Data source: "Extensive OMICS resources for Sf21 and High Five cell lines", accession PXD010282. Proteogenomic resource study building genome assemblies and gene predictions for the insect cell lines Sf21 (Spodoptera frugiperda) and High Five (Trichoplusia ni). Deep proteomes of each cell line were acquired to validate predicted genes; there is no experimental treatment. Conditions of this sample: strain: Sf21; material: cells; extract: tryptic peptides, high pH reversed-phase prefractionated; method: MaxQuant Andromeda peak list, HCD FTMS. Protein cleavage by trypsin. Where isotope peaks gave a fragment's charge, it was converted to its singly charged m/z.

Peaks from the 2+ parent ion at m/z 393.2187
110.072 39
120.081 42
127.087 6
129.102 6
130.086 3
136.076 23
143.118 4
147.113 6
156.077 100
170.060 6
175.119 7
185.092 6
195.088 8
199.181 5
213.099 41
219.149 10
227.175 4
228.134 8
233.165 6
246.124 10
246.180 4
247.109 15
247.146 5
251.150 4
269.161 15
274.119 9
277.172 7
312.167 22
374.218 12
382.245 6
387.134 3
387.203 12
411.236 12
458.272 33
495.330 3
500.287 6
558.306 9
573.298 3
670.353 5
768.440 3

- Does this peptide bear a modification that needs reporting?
  None to report.

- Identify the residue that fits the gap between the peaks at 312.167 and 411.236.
  Observed 99.069, residue mass 99.068, matched to valine (V).

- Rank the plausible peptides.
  {"GGLFVVGH": "99%"}

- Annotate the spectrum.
  156.077 [y1]; 120.081 [imm(F)]; 213.099 [y2]; 110.072 [imm(H)]; 312.167 [y3]; 411.236 [y4]; 219.149 [int FV-CO]; 558.306 [y5]; 228.134 [b3]; 195.088 [y2-H2O]; 247.146 [int FV]

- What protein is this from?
  Solute carrier family 12 member 9 (LOC118280571, A0A9R0DXR0, Spodoptera frugiperda), residues 579 to 586 (other genes whose proteins hold it: 2).

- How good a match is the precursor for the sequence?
  Referenced to the computed m/z of 393.2189, the error is -0.4 ppm.

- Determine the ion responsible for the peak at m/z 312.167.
  m/z 312.167 is assigned as y3, that is, the last 3 residues (VGH), charge 1+.

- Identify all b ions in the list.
  b3.